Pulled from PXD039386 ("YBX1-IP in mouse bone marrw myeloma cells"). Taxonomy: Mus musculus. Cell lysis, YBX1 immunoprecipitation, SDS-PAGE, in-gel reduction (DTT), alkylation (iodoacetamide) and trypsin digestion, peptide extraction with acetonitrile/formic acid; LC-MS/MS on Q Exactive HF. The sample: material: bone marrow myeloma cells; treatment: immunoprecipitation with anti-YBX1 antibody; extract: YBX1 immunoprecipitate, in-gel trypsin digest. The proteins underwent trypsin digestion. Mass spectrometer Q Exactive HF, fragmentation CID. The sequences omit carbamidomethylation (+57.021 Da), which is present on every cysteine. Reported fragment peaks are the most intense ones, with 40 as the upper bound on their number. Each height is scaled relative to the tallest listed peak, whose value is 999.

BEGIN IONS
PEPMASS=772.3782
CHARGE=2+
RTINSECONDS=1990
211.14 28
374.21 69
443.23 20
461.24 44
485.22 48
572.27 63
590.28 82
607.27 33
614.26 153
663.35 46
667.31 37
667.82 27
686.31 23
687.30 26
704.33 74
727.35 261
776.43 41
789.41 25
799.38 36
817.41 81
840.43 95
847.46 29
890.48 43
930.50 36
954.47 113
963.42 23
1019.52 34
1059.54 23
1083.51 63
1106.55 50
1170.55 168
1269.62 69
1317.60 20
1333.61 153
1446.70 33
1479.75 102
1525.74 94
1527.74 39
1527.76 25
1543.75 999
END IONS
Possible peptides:
1. PIYSENIIEM[+15.9949]YR, probability 99%
Elemental formula: C69H106N16O22S
Theoretical neutral mass: 1542.7388 Da
Error: +2.0 ppm
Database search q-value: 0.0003
Protein match: Myosin-10 (Myh10, Q61879)
Termini: one end was not made by the enzyme
Annotation: {"485.22": "y3", "614.26": "y4", "727.35": "y5", "840.43": "y6", "954.47": "y7", "1083.51": "y8", "1170.55": "y9", "1333.61": "y10", "667.31": "y10^2+", "1446.70": "y11", "211.14": "b2", "374.21": "b3", "461.24": "b4", "590.28": "b5", "704.33": "b6", "817.41": "b7", "930.50": "b8", "1059.54": "b9", "663.35": "y5-64", "776.43": "y6-64", "890.48": "y7-64", "1019.52": "y8-64", "1106.55": "y9-64", "1269.62": "y10-64", "443.23": "b4-18", "572.27": "b5-18", "686.31": "b6-18", "687.30": "b6-17", "799.38": "b7-18", "789.41": "a7", "1543.75": "prec"}